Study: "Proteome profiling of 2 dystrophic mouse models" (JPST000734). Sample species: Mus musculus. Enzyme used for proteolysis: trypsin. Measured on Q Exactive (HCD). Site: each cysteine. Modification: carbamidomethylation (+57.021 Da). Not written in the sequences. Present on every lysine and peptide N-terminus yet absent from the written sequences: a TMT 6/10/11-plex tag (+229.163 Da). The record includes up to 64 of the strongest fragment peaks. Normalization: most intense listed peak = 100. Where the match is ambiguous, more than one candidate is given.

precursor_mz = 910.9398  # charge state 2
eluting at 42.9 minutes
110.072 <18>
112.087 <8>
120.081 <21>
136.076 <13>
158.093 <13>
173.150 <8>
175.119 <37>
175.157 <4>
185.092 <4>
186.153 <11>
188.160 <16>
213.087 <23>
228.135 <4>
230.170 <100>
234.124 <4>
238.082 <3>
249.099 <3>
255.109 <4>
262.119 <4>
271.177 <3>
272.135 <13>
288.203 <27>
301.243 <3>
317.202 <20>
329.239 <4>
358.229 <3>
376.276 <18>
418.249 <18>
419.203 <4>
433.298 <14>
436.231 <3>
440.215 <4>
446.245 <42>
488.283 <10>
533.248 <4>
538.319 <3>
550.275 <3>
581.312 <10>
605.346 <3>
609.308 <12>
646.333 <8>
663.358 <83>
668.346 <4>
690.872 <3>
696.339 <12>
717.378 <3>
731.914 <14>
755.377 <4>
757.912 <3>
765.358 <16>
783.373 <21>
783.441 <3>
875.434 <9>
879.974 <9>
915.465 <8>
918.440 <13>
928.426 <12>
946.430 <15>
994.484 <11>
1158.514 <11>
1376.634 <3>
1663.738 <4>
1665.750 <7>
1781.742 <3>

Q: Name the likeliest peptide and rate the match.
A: SEYSSYPDINFNR (very high)

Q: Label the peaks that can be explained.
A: 112.087 -> imm R-17, 120.081 -> imm F, 136.076 -> imm Y, 158.093 -> y1-17, 175.119 -> y1, 185.092 -> int. PD-28, 213.087 -> int. PD, 228.135 -> int. IN, 230.170 -> cleaved tag, 234.124 -> int. NF-28, 262.119 -> int. NF, 272.135 -> y2-17, 317.202 -> b1, 418.249 -> a2, 419.203 -> y3-17, 436.231 -> y3, 440.215 -> int. PDIN, 446.245 -> b2, 533.248 -> y4-17, 550.275 -> y4, 581.312 -> a3, 609.308 -> b3, 646.333 -> y5-17, 663.358 -> y5, 668.346 -> a4, 696.339 -> b4, 755.377 -> a5, 765.358 -> b5-18, 783.373 -> b5, 875.434 -> y7, 918.440 -> a6, 928.426 -> b6-18, 946.430 -> b6, 1158.514 -> b8

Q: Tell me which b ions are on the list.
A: b1, b2, b3, b4, b5, b6 and b8.